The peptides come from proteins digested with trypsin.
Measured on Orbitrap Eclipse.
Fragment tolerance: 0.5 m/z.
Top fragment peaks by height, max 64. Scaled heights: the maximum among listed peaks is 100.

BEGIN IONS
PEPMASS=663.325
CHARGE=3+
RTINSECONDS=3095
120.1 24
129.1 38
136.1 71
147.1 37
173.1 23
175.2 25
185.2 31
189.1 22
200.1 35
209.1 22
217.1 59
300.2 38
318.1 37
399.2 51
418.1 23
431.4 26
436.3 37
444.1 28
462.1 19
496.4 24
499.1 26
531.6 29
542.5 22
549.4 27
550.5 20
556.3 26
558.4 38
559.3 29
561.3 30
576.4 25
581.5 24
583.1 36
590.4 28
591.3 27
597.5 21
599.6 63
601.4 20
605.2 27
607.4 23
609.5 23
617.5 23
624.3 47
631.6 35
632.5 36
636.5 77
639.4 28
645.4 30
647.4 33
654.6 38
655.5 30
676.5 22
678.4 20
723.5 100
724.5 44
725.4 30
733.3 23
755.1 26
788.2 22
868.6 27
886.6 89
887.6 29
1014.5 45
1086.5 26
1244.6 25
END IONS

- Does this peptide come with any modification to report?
  No modification to report.

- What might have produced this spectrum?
  1. SETVLSQGTAQYSSLSSSR	confident, 99%

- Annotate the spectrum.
  immonium Y at 136.1; y1 at 175.2; a2 at 189.1; b2 at 217.1; b3 at 318.1; y4 at 436.3; y5 at 549.4; b6 at 617.5; y6 at 636.5; y7 at 723.5; y7 isotope at 724.5; y8-H2O at 868.6; y8 at 886.6; y8 isotope at 887.6; y9 at 1014.5